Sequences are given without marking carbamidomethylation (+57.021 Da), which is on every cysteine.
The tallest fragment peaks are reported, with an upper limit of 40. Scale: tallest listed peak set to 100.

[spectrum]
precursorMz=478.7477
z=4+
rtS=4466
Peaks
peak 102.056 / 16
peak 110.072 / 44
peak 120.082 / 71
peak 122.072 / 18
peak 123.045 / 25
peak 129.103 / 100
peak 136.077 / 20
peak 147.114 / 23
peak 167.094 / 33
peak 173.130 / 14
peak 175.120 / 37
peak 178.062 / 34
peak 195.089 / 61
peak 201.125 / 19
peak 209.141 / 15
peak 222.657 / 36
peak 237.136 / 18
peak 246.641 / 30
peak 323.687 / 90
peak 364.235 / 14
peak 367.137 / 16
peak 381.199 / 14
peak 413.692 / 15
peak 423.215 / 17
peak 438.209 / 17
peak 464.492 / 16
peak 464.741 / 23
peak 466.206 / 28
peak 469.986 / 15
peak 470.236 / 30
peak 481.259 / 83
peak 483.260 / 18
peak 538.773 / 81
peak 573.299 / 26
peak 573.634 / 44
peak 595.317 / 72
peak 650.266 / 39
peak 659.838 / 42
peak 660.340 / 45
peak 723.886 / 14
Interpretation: GHDGVKELDSLN(deam)SDRLR
Probability correct: 0.99
Explained intensity: 63%; Backbone bonds with an ion: 12 of 16; Residues the ladder does not order: D3-G4, S10-L11, S13-D14, R15-L16
Annotation:
| m/z | ion |
|---|---|
| 323.69 | y5²⁺ |
| 481.26 | y8²⁺ |
| 538.77 | y9²⁺ |
| 595.32 | y10²⁺ |
| 195.09 | b2 |
| 660.34 | y11²⁺+i |
| 110.07 | Imm-H |
| 573.63 | y15³⁺+i |
| 659.84 | y11²⁺ |
| 175.12 | y1 |
| 222.66 | y3²⁺ |
| 167.09 | a2 |
| 466.21 | b5 |
| 573.30 | y15³⁺ |
| 464.74 | y16⁴⁺+i |
| 201.13 | int SL |
| 438.21 | a5 |
| 102.06 | Imm-E |
| 367.14 | b4 |
| 464.49 | y16⁴⁺ |
| 381.20 | y6²⁺ |
| 173.13 | int SL-CO |
| 723.89 | y12²⁺ |

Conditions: The sample is from Homo sapiens. Recorded for this sample: method: Q Exactive, LC-MS/MS. Digest: trypsin. Precursors were fragmented using HCD.